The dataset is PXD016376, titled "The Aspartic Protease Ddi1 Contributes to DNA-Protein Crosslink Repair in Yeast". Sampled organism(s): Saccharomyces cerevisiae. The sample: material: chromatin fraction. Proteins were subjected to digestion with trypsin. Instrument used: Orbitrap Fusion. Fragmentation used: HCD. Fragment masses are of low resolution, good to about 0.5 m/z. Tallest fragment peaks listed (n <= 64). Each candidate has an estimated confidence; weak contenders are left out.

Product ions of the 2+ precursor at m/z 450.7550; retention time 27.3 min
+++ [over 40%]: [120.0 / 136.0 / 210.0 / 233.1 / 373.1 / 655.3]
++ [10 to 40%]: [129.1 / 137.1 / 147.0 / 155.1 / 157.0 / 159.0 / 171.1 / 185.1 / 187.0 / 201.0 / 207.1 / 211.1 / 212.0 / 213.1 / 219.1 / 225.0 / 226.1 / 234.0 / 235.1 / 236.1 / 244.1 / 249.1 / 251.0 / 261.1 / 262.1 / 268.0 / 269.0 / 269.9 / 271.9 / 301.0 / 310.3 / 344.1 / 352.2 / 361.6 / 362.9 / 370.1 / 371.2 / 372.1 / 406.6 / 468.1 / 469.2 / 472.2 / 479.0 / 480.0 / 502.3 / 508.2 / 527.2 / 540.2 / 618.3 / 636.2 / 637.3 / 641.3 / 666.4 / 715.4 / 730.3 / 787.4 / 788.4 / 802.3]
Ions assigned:
ion	m/z
imm. F	120.0
y1+	155.1
b2+	171.1
b3-NH3+	268.0
y3-H2O+	352.2
y3+	370.1
y6+	730.3
y7+	787.4
y7+ 13C	788.4
Proposed peptide: IGNFVTNK(+8)
ID confidence: 99%
Elemental formula: C34[13C]6H65N9[15N]2O12; Monoisotopic mass: 899.4956 Da; Precursor error: -0.2 ppm; Intensity explained: 19%; Bonds covered: 4 of 7; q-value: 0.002; Protein: KRR1 small subunit processome component (KRR1, P25586); Position in protein: 128-135; Species: Saccharomyces cerevisiae; Measured neutral mass: 899.495 Da; Stretches of unproven order: N3-V5, T6-N7